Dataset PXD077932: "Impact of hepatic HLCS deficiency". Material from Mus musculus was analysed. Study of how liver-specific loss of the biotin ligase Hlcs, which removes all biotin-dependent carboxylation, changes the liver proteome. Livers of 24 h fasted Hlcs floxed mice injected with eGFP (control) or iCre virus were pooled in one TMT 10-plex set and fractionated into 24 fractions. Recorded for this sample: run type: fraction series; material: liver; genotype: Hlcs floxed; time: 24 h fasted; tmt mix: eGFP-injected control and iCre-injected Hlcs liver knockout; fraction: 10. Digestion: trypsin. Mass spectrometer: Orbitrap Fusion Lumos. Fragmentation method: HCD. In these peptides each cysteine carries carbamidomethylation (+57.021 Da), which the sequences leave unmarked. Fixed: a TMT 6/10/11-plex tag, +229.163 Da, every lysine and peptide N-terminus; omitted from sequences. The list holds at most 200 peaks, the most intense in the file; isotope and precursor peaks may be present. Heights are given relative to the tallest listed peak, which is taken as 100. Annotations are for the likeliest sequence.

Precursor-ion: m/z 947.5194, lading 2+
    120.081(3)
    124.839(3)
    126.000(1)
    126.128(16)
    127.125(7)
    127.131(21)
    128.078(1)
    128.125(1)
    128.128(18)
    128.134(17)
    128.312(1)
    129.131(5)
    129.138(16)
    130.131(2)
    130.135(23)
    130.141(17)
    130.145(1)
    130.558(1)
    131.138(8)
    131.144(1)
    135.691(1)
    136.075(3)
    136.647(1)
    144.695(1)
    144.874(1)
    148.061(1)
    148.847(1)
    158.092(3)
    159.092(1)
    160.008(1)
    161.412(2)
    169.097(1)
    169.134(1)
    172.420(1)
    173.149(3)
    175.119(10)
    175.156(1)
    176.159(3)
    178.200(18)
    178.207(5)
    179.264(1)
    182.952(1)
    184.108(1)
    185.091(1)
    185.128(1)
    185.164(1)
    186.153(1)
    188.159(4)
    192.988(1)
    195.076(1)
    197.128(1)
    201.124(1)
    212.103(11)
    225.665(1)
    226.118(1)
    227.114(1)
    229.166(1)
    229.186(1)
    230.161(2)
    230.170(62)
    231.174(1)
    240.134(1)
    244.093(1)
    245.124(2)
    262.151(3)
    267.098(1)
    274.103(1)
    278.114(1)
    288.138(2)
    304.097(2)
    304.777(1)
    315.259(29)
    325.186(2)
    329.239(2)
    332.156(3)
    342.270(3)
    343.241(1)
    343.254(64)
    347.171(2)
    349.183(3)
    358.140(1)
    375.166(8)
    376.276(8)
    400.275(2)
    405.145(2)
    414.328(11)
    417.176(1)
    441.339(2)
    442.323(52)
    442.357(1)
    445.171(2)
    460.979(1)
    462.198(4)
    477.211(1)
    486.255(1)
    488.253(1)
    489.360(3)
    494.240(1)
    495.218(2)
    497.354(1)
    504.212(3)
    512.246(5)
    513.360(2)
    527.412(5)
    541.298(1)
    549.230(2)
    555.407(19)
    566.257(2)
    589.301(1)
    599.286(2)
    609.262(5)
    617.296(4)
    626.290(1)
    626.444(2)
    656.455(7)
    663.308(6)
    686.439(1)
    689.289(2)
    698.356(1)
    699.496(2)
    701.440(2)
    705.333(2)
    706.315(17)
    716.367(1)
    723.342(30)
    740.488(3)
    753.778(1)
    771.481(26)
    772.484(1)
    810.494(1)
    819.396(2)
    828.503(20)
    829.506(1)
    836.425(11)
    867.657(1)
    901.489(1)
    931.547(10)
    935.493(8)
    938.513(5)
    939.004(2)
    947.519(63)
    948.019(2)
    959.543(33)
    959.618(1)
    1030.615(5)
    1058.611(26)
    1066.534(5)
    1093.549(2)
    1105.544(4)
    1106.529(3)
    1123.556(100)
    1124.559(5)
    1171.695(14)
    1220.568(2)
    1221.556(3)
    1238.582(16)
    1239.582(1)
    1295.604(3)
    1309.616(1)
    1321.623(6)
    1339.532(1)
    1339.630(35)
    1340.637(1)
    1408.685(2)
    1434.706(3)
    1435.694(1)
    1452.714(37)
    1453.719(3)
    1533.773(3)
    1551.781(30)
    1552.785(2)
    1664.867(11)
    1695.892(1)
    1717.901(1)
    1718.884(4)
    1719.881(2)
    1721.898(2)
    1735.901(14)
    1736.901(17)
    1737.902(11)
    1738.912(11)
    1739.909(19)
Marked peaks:
- y1, 175.119
- y2, 262.151
- y3, 349.183
- y4, 512.246
- y5, 626.290
- y6, 723.342
- y7, 836.425
- y8, 935.493
- y9, 1066.534
- y10, 1123.556
- y11, 1238.582
- y12, 1339.630
- y13, 1452.714
- y14, 1551.781
- b1, 343.254
- b2, 442.323
- b3, 555.407
- b4, 656.455
- b5, 771.481
- b6, 828.503
- b7, 959.543
- b8, 1058.611
- b9, 1171.695
- y1-NH3, 158.092
- y2-NH3, 245.124
- y3-NH3, 332.156
- y4-H2O, 494.240
- y4-NH3, 495.218
- y5-NH3, 609.262
- y6-H2O, 705.333
- y6-NH3, 706.315
- y7-NH3, 819.396
- y10-H2O, 1105.544
- y10-NH3, 1106.529
- y11-H2O, 1220.568
- y11-NH3, 1221.556
- y12-H2O, 1321.623
- y13-H2O, 1434.706
- y14-H2O, 1533.773
- b6-H2O, 810.494
- a1, 315.259
- a2, 414.328
- a3, 527.412
- a7, 931.547
- a8, 1030.615
- precursor-H2O²⁺, 938.513
- precursor²⁺, 947.519
- PN-CO internal, 184.108
- PN internal, 212.103
- TN[Deamidated]G internal, 274.103
- NY internal, 278.114
- GMV internal, 288.138
- N[Deamidated]GM internal, 304.097
- IPN internal, 325.186
- PNY internal, 375.166
- TN[Deamidated]GM internal, 405.145
- PNYS internal, 462.198
- IPNY internal, 488.253
- PNYSS internal, 549.230
- immonium Y, 136.075
- cleaved tag, 230.170
- tag reporter, 126.128
- tag reporter, 127.125
- tag reporter, 127.131
- tag reporter, 128.125
- tag reporter, 128.128
- tag reporter, 128.134
- tag reporter, 129.131
- tag reporter, 129.138
- tag reporter, 130.131
- tag reporter, 130.135
- tag reporter, 130.141
- tag reporter, 130.145
- tag reporter, 131.138
- tag reporter, 131.144
- cleaved tag isotope, 231.174
- b5 isotope, 772.484
- b6 isotope, 829.506
- precursor²⁺ isotope, 948.019
- y10 isotope, 1124.559
- y11 isotope, 1239.582
- y12 isotope, 1340.637
- y13 isotope, 1453.719
- y14 isotope, 1552.785
Candidate: LVITN[Deamidated]GMVIPNYSSR [0.99]
Protein's organism: Mus musculus | Stretches of unproven order: none